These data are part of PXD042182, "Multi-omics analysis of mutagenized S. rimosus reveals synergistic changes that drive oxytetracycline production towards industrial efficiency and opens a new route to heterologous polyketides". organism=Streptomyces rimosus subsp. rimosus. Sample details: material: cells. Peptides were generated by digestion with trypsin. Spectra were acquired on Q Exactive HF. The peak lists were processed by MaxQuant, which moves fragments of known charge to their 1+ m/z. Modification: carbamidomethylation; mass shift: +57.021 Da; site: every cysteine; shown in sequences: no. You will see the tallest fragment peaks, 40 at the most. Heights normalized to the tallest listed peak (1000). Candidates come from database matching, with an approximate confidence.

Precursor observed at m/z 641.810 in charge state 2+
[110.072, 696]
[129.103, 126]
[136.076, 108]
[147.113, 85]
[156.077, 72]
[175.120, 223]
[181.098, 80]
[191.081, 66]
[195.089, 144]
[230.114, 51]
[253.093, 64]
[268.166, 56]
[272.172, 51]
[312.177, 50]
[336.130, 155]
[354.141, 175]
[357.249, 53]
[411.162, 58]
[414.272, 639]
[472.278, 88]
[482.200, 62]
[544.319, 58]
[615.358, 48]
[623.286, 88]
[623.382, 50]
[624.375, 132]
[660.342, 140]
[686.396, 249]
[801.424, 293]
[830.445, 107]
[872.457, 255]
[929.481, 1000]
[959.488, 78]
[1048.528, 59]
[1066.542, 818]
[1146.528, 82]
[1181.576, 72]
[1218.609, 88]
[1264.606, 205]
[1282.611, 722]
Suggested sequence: TDHGADAANALAR
Match probability: 99%
Formula: C51H83N19O20 | Explained intensity: 67% | Organism: Streptomyces rimosus
Peak labels:
mz,ion
929.481,y10
1066.542,y11
1282.611,precursor
110.072,immonium H
801.424,y8
872.457,y9
686.396,y7
175.120,y1
354.141,b3
336.130,b3-H2O
195.089,HG internal
1181.576,y12
253.093,DH internal
482.200,b5
1048.528,y11-H2O
544.319,y5
411.162,b4
615.358,y6